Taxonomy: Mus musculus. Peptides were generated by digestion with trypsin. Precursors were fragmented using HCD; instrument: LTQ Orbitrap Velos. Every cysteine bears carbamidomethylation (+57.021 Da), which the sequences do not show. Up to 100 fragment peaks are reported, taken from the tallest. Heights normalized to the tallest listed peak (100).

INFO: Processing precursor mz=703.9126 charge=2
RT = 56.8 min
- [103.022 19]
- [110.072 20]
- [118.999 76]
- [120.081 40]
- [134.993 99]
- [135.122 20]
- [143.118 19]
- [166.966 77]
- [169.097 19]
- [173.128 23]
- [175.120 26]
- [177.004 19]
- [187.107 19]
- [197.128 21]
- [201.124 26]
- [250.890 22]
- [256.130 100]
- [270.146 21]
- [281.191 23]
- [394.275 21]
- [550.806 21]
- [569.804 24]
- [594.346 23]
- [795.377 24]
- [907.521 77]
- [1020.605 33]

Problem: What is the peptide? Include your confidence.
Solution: VSSLLAELEAIQK[Label:13C(6)]
How sure: 0.99
Also possible: none in contention

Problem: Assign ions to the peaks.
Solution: y1-H2O+ 135.122, b2-H2O+ 169.097, b2+ 187.107, b3-H2O+ 256.130, y2+ 281.191, y3+ 394.275, y5+ 594.346, y8+ 907.521, y9+ 1020.605

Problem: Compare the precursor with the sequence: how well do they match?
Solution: theoretical_mz=703.9135; error=-1.2 ppm.